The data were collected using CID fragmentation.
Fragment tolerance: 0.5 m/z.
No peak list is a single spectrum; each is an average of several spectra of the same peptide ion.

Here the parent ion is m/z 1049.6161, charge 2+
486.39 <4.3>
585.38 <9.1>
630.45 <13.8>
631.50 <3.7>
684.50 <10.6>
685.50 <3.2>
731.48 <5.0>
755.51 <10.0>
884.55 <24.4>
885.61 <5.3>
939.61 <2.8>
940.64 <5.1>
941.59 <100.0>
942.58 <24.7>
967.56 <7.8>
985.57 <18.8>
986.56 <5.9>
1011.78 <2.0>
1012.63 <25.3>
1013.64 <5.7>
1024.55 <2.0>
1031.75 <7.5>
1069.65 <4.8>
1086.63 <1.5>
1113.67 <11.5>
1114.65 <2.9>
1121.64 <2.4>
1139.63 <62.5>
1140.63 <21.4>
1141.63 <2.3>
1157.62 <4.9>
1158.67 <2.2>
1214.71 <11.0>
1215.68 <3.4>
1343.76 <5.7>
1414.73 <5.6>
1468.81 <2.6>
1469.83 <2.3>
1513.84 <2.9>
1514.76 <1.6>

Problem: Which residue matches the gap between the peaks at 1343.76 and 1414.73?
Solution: The gap is 70.97, which matches alanine (A), residue mass 71.04.

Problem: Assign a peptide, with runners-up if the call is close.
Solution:
  (itraq4)-IVEVVAETTAPLTPIEK(itraq4) - confident, 99%

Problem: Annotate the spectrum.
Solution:
  630.45 y4
  731.48 y5
  941.59 y7
  1012.63 y8
  1113.67 y9
  1214.71 y10
  1343.76 y11
  1414.73 y12
  1513.84 y13
  486.39 b3
  585.38 b4
  684.50 b5
  755.51 b6
  884.55 b7
  985.57 b8
  1086.63 b9
  1157.62 b10
  1468.81 b13
  967.56 b8-18
  1069.65 b9-17
  1139.63 b10-18
  631.50 y4 iso1
  685.50 b5 iso1
  885.61 b7 iso1
  942.58 y7 iso1
  986.56 b8 iso1
  1013.64 y8 iso1
  1114.65 y9 iso1
  1140.63 b10-18 iso1
  1158.67 b10 iso1
  1215.68 y10 iso1
  1469.83 b13 iso1
  1514.76 y13 iso1

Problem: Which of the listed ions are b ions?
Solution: b3, b4, b5, b6, b7, b8, b9, b10 and b13.